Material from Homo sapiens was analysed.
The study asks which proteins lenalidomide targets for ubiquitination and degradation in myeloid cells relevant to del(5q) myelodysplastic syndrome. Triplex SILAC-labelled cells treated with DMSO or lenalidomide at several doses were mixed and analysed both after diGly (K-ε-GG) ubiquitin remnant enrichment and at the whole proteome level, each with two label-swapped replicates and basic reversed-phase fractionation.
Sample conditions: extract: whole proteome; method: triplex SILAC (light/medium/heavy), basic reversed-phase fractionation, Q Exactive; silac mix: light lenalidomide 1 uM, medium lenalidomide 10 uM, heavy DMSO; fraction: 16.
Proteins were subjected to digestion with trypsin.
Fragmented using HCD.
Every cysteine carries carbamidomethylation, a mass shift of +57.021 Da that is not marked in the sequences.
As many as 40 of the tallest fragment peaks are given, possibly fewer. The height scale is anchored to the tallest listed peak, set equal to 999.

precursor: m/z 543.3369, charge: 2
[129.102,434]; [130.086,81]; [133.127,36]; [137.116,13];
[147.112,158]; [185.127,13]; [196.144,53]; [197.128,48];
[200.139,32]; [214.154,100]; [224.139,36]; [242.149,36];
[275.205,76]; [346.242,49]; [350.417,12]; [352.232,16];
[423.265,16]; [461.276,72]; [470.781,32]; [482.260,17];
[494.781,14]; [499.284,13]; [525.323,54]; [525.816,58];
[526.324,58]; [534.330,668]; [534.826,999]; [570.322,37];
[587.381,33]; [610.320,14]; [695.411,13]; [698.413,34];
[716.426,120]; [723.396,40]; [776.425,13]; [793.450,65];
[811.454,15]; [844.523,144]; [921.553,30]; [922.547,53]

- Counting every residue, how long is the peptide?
  Number of residues: 9.

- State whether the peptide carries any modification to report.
  No modification to report.

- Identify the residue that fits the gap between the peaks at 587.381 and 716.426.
  The gap equals 129.045 and corresponds to glutamate (E), which has a residue mass of 129.043.

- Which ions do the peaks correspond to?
  147.112 [y1], 275.205 [y2], 346.242 [y3], 587.381 [y5], 716.426 [y6], 844.523 [y7], 242.149 [b2], 499.284 [b4], 811.454 [b7], 129.102 [y1-H2O], 130.086 [y1-NH3], 698.413 [y6-H2O], 224.139 [b2-H2O], 352.232 [b3-H2O], 482.260 [b4-NH3], 610.320 [b5-NH3], 723.396 [b6-NH3], 793.450 [b7-H2O], 921.553 [b8-H2O], 461.276 [b8-H2O++], 214.154 [a2], 534.330 [prec-H2O++], 534.826 [prec-NH3++], 185.127 [int(LA)], 200.139 [int(AK)]

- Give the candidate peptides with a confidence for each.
  - QLKEQLAKK (confident, 99%)

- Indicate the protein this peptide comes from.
  Nuclear mitotic apparatus protein 1 (NUMA1, Q14980), residues 1089 to 1097.

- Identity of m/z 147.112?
  The peak at m/z 147.112 belongs to y1, i.e. the last residue (K), charge 1+.

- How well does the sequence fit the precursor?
  The m/z calculates to 543.3375, so the error is -1.1 ppm.